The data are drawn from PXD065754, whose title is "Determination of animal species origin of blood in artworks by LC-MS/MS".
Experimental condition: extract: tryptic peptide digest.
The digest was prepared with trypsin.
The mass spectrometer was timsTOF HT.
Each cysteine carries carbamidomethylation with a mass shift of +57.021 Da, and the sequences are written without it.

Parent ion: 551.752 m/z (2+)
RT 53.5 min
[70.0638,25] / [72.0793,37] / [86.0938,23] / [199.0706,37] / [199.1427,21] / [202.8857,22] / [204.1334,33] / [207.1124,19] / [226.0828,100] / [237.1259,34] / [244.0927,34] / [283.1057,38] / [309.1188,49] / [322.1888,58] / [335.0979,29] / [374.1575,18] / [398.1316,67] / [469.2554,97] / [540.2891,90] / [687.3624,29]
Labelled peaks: 322.1888 [y2 +FR], 469.2554 [y3 +F], 540.2891 [y4 +A], 687.3624 [y5 +F], 244.0927 [b2 +EN], 226.0828 [b2-H2O], 283.1057 [b3-H2O], 398.1316 [b4-H2O]
Rank 1: ENGDFAFFR (confidence 99%)
Modified residues: none; Elemental formula: C51H67N13O15; Stretches of unproven order: E1-N2, G3-D4, F8-R9